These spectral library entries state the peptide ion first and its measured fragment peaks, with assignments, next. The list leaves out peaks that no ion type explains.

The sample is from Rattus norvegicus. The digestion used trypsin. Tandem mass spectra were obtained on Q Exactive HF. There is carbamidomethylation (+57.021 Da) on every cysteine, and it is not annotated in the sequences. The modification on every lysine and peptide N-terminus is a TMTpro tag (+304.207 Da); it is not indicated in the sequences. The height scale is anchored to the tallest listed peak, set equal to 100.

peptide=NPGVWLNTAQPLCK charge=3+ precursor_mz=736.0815
<peaks>
159.092[34.06] W immonium
183.149[10.56] int PL-CO
198.087[3.56] int NT-H2O
211.144[3.98] int PL
216.098[7.71] int NT
272.176[3.56] int WL-CO
300.171[2.97] int WL
305.214[4.98] intact tag
414.214[2.85] int WLN
419.257[29.61] b1
451.320[21.51] y1
573.332[21.77] b3
611.350[42.43] y2
644.405[12.38] a4
672.400[91.70] b4
724.435[16.49] y3
821.487[100.00] y4
830.484[7.38] a5
858.479[57.42] b5
932.520[11.49] y5-NH3
949.547[4.32] y5
971.563[24.29] b6
1020.584[3.81] y6
1085.607[7.48] b7
1168.643[14.05] b8-H2O
1186.653[9.56] b8
1257.691[3.71] b9
</peaks>
ID confidence: 99%

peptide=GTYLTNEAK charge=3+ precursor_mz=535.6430
<peaks>
136.076[21.58] Y immonium
216.098[11.66] int TN
226.082[5.17] int NE-H2O
244.093[6.04] int NE
305.214[6.77] intact tag
345.140[2.73] int TNE
362.236[5.55] b1
435.288[4.85] a2
445.273[5.86] b2-H2O
451.320[58.40] y1
463.283[37.94] b2
522.357[48.39] y2
598.352[22.45] a3
608.336[9.66] b3-H2O
626.347[100.00] b3
633.389[5.39] y3-H2O
651.400[12.18] y3
711.436[10.24] a4
739.431[40.62] b4
748.416[4.58] y4-NH3
765.442[9.34] y4
822.467[16.36] b5-H2O
840.478[13.44] b5
849.462[4.90] y5-NH3
866.489[2.97] y5
954.520[3.13] b6
1083.562[2.93] b7
</peaks>
ID confidence: 99%